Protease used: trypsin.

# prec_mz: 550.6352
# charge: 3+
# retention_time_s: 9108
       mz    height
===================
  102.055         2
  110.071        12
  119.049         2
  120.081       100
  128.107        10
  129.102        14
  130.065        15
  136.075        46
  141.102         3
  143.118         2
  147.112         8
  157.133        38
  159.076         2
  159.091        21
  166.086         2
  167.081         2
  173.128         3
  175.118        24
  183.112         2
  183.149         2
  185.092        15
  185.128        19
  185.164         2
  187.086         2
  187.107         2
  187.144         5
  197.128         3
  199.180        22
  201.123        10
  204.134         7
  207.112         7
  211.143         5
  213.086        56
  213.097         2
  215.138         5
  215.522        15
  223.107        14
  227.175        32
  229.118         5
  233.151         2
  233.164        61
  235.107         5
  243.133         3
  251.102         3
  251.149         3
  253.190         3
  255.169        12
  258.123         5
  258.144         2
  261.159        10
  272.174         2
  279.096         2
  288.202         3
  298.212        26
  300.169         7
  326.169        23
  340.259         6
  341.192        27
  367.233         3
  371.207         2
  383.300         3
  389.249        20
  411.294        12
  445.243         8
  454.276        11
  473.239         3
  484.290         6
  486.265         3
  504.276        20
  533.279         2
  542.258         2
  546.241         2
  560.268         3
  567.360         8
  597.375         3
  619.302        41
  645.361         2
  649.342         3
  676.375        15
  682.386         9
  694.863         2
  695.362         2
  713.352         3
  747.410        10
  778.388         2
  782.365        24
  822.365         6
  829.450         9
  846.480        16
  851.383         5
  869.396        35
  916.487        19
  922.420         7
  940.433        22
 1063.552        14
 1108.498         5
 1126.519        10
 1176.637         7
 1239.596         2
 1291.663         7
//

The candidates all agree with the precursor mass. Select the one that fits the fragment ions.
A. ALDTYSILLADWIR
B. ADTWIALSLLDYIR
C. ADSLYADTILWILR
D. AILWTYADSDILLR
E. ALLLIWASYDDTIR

Answer: E, ALLLIWASYDDTIR. Totals of matched b and y ions: 4 for A, 2 for B, 3 for C, 6 for D and 13 for E.

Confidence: firm, 99%
Peak identities: imm Y (136.075), y5 (619.302), a2 (157.133), y7 (869.396), b3 (298.212), y1 (175.118), y6 (782.365), y8 (940.433), imm W (159.091), y4 (504.276), y3 (389.249), b2 (185.128), b4 (411.294), y9 (1126.519), y8-H2O (922.420), internal LLL (340.259), internal LIWA (484.290), y9-H2O (1108.498), y7-H2O (851.383), a4 (383.300), y2 (288.202), y4-H2O (486.265), internal IWA (371.207), y10 (1239.596)